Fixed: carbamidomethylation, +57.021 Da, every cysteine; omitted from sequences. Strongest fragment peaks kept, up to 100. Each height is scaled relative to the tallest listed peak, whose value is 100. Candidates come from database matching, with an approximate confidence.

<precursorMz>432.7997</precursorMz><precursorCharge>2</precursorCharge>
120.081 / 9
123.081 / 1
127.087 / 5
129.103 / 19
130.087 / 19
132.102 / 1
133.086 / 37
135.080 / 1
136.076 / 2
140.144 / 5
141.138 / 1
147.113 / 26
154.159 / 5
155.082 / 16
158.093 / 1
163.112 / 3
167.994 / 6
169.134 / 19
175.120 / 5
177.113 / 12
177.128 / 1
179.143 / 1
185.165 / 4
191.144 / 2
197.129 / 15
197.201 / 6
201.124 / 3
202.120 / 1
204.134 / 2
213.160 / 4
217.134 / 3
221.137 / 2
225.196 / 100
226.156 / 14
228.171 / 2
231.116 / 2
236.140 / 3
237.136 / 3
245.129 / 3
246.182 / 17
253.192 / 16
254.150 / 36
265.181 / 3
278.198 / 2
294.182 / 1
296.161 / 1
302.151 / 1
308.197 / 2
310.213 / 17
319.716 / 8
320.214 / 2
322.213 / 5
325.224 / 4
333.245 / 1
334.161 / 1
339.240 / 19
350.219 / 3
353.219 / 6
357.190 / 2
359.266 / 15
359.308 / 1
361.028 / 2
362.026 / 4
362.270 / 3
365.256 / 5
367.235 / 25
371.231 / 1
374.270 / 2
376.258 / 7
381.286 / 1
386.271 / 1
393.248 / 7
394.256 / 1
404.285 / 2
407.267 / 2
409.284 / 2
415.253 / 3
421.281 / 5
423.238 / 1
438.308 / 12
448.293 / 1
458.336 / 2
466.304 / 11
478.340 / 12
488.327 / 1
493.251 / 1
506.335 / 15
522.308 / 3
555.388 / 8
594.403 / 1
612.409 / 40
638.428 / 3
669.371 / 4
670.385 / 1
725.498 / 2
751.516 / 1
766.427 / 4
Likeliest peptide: (+26)-LLGPVLVK
ID confidence: 0.85
Matched intensity: 52%
Bonds covered: 7 of 7
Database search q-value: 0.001
Neutral mass: 863.585 Da
Stretches of unproven order: none
Annotation: 129.103 is y1-H2O, 130.087 is y1-NH3, 147.113 is y1, 225.196 is a2, 228.171 is y2-H2O, 246.182 is y2, 253.192 is b2, 254.150 is int(GPV), 278.198 is y5^2+, 310.213 is b3, 359.266 is y3, 367.235 is int(LGPV), 407.267 is b4, 409.284 is int(PVLV), 458.336 is y4, 478.340 is a5, 488.327 is b5-H2O, 506.335 is b5, 555.388 is y5, 612.409 is y6, 725.498 is y7

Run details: The origin of the sample is Homo sapiens. Recorded for this sample: strain: Panc-1; material: pancreatic ductal adenocarcinoma cells; treatment: pull-down with bait Flag-PAI-1; extract: anti-Flag immunoprecipitate. enzyme=trypsin. Note that the data were acquired on Q Exactive Plus with HCD fragmentation.